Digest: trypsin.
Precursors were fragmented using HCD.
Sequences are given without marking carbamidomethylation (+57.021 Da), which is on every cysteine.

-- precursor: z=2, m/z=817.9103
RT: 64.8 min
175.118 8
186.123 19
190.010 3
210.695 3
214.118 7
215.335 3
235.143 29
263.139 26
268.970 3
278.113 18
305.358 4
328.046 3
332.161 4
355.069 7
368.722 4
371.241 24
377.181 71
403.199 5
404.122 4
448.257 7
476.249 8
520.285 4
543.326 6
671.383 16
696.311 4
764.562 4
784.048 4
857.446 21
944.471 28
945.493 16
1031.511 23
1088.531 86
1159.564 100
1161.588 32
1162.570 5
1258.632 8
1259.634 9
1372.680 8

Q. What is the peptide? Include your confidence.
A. VYNVAGSSGEGAATPVR - 0.99

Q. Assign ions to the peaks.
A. 175.118 (y1); 371.241 (y3); 543.326 (y5); 671.383 (y7); 857.446 (y9); 944.471 (y10); 1031.511 (y11); 1088.531 (y12); 1159.564 (y13); 1258.632 (y14); 1372.680 (y15); 263.139 (b2); 377.181 (b3); 476.249 (b4); 235.143 (a2); 448.257 (a4); 186.123 (internal NV-CO); 214.118 (internal NV); 278.113 (internal YN); 1259.634 (y14+i)

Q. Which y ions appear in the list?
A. y1, y3, y5, y7, y9, y10, y11, y12, y13, y14 and y15.

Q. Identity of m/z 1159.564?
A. That peak, m/z 1159.564, is y13: the last 13 residues (AGSSGEGAATPVR), charge 1+.

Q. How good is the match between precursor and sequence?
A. The m/z should be 817.9103 in theory, so the error is 0.0 ppm.

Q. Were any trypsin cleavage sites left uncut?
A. None.